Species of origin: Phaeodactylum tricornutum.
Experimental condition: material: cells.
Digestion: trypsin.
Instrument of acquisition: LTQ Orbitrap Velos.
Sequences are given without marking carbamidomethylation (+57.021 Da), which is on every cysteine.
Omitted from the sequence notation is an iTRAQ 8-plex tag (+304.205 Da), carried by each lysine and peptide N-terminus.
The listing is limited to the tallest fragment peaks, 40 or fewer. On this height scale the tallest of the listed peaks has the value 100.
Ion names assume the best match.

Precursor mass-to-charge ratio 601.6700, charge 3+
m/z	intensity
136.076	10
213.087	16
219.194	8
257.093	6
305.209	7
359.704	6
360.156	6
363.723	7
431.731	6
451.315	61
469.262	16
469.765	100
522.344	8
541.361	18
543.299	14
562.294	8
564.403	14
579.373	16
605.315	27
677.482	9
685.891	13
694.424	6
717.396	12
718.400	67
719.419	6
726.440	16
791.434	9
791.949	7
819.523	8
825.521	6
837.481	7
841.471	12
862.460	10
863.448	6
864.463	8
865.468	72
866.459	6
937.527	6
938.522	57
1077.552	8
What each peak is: 213.087: internal-PD | 305.209: cleaved tag | 360.156: internal-FPD | 363.723: y3^2+ | 451.315: y1 | 469.765: y5^2+ | 543.299: y6^2+ | 579.373: y2 | 605.315: b4 | 718.400: b5 | 726.440: y3 | 841.471: y4 | 865.468: b6 | 938.522: y5 | 1077.552: b8
Match: GGGELFPDFQK (confidence 99%)
Modified residues: only the fixed ones; Chemical formula: C69[13C]14H127N19[15N]2O23; Mass error: +3.2 ppm; Bond coverage: 7 of 10; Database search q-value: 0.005; Protein: Uncharacterized protein (PTTT1_LOCUS39312, A0A8J9TIT4); Position in protein: 158-168; Species: Phaeodactylum tricornutum; Neutral mass: 1801.988 Da; Order not shown by the fragments: G1-E4